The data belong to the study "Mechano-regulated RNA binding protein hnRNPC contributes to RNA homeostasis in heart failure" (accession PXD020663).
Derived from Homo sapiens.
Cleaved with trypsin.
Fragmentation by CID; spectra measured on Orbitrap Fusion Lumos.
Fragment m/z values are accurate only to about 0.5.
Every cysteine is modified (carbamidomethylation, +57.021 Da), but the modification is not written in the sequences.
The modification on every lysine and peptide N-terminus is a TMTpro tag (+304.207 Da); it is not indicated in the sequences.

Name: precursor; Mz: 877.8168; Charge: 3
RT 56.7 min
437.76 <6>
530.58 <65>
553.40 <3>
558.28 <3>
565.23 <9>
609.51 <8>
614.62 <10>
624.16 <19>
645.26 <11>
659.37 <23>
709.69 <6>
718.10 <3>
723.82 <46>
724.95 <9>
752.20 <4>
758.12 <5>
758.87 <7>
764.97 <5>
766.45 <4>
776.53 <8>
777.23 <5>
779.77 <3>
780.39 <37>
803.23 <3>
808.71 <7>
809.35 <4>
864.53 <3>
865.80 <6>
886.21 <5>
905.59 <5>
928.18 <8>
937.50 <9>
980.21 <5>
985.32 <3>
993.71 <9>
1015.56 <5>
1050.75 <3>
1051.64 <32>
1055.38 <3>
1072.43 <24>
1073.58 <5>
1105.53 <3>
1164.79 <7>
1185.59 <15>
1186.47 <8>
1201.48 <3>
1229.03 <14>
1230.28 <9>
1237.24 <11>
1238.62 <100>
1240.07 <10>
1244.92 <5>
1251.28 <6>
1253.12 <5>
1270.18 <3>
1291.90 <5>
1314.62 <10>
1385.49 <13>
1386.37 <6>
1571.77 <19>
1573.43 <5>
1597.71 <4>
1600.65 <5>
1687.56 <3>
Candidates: {"KHADSVAELGEQIDNLQR": 0.99}
PTMs: only the fixed ones; Formula: C100[13C]14H189N29[15N]4O37; Calculated monoisotopic mass: 2630.4273 Da; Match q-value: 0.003; Order taken from the database: K1-H2, A3-D4, S5-V6, E11-Q12, N15-Q17
Peak labels:
437.76 <6> b2++
530.58 <65> b4++
553.40 <3> n/a
558.28 <3> n/a
565.23 <9> n/a
609.51 <8> n/a
614.62 <10> n/a
624.16 <19> b6++
645.26 <11> y5
659.37 <23> b7++
709.69 <6> n/a
718.10 <3> n/a
723.82 <46> b8++
724.95 <9> n/a
752.20 <4> n/a
758.12 <5> n/a
758.87 <7> n/a
764.97 <5> n/a
766.45 <4> n/a
776.53 <8> n/a
777.23 <5> n/a
779.77 <3> n/a
780.39 <37> b9++
803.23 <3> n/a
808.71 <7> n/a
809.35 <4> n/a
864.53 <3> b11-H2O++
865.80 <6> n/a
886.21 <5> n/a
905.59 <5> n/a
928.18 <8> n/a
937.50 <9> b12++
980.21 <5> n/a
985.32 <3> n/a
993.71 <9> n/a
1015.56 <5> y8
1050.75 <3> n/a
1051.64 <32> b14++
1055.38 <3> n/a
1072.43 <24> y9
1073.58 <5> y9 iso1
1105.53 <3> n/a
1164.79 <7> n/a
1185.59 <15> y10
1186.47 <8> y10 iso1
1201.48 <3> n/a
1229.03 <14> b17++
1230.28 <9> n/a
1237.24 <11> n/a
1238.62 <100> n/a
1240.07 <10> n/a
1244.92 <5> n/a
1251.28 <6> n/a
1253.12 <5> n/a
1270.18 <3> n/a
1291.90 <5> n/a
1314.62 <10> y11
1385.49 <13> n/a
1386.37 <6> n/a
1571.77 <19> y14
1573.43 <5> n/a
1597.71 <4> n/a
1600.65 <5> n/a
1687.56 <3> n/a